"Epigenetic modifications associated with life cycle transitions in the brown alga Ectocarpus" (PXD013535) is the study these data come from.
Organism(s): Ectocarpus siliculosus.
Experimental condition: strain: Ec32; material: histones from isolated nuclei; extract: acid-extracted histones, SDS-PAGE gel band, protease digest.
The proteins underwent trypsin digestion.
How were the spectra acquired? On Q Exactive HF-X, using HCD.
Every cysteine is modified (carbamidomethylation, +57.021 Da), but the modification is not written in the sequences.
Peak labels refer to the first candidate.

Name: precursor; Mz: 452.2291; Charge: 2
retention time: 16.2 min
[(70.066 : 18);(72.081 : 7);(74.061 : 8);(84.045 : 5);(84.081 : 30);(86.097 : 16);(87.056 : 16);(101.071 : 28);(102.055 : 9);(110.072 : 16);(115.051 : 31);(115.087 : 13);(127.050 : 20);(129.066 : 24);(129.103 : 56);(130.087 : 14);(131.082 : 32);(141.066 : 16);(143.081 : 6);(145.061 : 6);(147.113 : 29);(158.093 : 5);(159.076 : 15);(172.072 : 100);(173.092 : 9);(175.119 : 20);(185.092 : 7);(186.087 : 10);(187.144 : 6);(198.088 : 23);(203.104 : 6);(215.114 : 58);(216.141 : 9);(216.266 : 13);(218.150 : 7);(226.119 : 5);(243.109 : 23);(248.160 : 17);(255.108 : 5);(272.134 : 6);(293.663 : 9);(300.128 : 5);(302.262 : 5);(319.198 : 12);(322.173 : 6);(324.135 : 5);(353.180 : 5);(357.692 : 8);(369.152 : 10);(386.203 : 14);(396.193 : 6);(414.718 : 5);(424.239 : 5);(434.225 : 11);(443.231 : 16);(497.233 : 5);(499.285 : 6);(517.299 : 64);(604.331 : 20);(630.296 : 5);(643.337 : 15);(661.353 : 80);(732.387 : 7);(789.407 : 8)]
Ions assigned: immonium P (70.07), immonium T (74.06), immonium K-17 (84.08), a2 (87.06), internal GA-28 (101.07), b2 (115.05), internal GS-18 (127.05), internal GA (129.07), y1-18 (129.10), y1-17 (130.09), internal GS (145.06), y1 (147.11), b3 (172.07), internal TA (173.09), internal SP (185.09), internal GGA (186.09), a4 (215.11), b4 (243.11), y2 (248.16), a5 (272.13), y6-18^2 (293.66), b5 (300.13), y3 (319.20), y7-18^2 (322.17), y8-18^2 (357.69), b6-18 (369.15), y9-18^2 (386.20), y10-18^2 (414.72), y5-18 (499.29), y5 (517.30), y6 (604.33), y7-18 (643.34), y7 (661.35), y8 (732.39), y9 (789.41)
Suggested sequence: GGGAGSPTATK - almost certain
Modifications: none | Monoisotopic mass: 902.4458 Da | Error: -2.3 ppm | Matched intensity: 73% | From protein: fructokinase (Esi_0087_0031, D7G853) | Organism: Ectocarpus siliculosus | Precursor neutral mass: 902.444 Da | Order not shown by the fragments: P7-T8